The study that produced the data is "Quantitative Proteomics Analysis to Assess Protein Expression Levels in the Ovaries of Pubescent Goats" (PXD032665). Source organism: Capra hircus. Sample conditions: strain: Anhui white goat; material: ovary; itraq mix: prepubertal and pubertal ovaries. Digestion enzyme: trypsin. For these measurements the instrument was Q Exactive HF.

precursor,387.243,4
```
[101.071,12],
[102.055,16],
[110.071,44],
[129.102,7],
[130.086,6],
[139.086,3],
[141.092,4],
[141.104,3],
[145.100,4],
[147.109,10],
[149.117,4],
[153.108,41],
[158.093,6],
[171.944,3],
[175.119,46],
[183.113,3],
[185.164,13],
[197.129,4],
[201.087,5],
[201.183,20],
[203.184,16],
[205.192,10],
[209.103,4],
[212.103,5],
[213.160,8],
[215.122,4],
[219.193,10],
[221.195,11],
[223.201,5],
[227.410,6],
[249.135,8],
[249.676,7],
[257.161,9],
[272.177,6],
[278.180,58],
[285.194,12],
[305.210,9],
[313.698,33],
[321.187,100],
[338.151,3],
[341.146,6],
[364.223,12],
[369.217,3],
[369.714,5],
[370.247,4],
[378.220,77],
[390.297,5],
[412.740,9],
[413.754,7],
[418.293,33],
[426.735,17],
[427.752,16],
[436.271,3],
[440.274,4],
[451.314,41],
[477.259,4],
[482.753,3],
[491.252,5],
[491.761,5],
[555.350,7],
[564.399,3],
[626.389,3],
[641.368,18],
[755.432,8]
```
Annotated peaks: 451.314 (y1 +K[iTRAQ8plex]), 564.399 (y2 +L), 418.293 (b1 +[iTRAQ8plex]-I), 555.350 (b2 +H), 278.180 (b2^2), 626.389 (b3 +A), 313.698 (b3^2), 755.432 (b4 +E), 378.220 (b4^2), 427.752 (b5^2 +V), 369.217 (b4-H2O^2), 390.297 (a1), 101.071 (imm. Q), 102.055 (imm. E), 110.071 (imm. H), 305.210 (cleaved tag)
ID: [iTRAQ8plex]-IHAEVQLK[iTRAQ8plex]
Match probability: 0.99
Other candidates: none close
Formula: C56[13C]14H120N18[15N]2O18; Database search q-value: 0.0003; Measured neutral mass: 1544.943 Da